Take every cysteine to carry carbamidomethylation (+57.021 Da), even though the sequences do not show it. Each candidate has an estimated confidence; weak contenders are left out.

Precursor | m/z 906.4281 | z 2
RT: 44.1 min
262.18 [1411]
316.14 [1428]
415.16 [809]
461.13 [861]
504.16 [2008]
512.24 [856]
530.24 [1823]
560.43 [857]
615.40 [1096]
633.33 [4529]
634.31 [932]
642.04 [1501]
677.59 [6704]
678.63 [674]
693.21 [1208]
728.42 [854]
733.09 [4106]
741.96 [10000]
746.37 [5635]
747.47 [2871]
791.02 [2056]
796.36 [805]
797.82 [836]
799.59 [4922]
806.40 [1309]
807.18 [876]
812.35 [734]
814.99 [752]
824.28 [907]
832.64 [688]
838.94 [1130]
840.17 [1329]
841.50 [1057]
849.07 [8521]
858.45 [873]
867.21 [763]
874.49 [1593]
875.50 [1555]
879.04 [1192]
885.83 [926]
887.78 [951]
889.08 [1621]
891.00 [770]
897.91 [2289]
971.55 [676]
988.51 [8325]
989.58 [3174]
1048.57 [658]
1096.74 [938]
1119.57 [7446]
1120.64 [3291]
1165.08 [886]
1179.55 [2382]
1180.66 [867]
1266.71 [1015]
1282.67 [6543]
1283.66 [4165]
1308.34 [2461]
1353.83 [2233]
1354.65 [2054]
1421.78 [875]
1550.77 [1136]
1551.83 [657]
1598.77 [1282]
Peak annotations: 262.18 [y2+], 504.16 [y4+], 512.24 [b5-H2O+], 530.24 [b5+], 560.43 [y9++], 615.40 [y5-H2O+], 633.33 [y5+], 634.31 [y5+ M+1], 642.04 [y10++], 677.59 [y11++], 693.21 [b6+], 728.42 [y6-H2O+], 733.09 [y12-H2O++], 741.96 [y12++], 746.37 [y6+], 747.47 [y6+ M+1], 799.59 [y13++], 806.40 [b7-H2O+], 824.28 [b7+], 849.07 [y14++], 874.49 [y7+], 971.55 [y8-NH3+], 988.51 [y8+], 989.58 [y8+ M+1], 1048.57 [b9-H2O+], 1119.57 [y9+], 1120.64 [y9+ M+1], 1179.55 [b10+], 1180.66 [b10+ M+1], 1282.67 [y10+], 1283.66 [y10+ M+1], 1421.78 [b12+], 1550.77 [b13+], 1551.83 [b13+ M+1]
Peptide matches:
1. DVDEAYMNKIELESR, firm, 99%
Modifications: none
Molecular formula: C76H122N20O29S
Theoretical neutral mass: 1810.8407 Da
Share of listed intensity explained: 74%
Bonds covered: 13 of 14
Neutral mass: 1810.842 Da
Residues the ladder does not order: S14-R15

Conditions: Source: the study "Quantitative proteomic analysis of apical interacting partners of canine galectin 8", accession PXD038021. Derived from Canis lupus familiaris. Digestion protease: trypsin. How were the spectra acquired? On LTQ Orbitrap Elite, using CID. Fragment m/z values are accurate only to about 0.5.